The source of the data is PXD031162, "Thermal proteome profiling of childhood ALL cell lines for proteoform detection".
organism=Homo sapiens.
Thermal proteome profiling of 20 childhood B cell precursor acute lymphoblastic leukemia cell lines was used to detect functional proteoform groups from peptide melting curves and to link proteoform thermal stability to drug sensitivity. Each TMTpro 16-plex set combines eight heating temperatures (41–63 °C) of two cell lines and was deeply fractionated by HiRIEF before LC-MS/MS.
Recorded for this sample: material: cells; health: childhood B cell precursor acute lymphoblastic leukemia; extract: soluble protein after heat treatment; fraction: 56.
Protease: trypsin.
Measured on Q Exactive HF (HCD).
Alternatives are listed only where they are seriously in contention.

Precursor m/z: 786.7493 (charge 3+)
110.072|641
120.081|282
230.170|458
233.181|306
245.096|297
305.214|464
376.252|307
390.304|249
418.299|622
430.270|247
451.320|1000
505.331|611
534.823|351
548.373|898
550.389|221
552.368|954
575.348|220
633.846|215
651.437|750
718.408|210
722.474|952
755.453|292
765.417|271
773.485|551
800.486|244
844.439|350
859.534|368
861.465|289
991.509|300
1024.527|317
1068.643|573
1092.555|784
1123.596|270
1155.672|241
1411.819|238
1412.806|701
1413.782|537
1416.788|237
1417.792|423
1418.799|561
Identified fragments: 451.320 = y1, 552.368 = y2, 651.437 = y3, 722.474 = y4, 859.534 = y5, 430.270 = y5++, 633.846 = y8++, 844.439 = b5, 991.509 = b6, 1092.555 = b7, 765.417 = prec-CH4SO+++, 110.072 = immonium H, 120.081 = immonium F, 305.214 = whole tag
Candidates: {"[TMTpro]-TYSTSFTPM[Oxidation]YHAVTK[TMTpro]": "99%"}
Modified residues: a TMTpro tag on the N-terminus, oxidation on M9 and a TMTpro tag on K15 | Molecular formula: C95[13C]14H166N20[15N]4O31S | Mass error: +1.6 ppm | Matched intensity: 43% | Bond coverage: 8 of 14 | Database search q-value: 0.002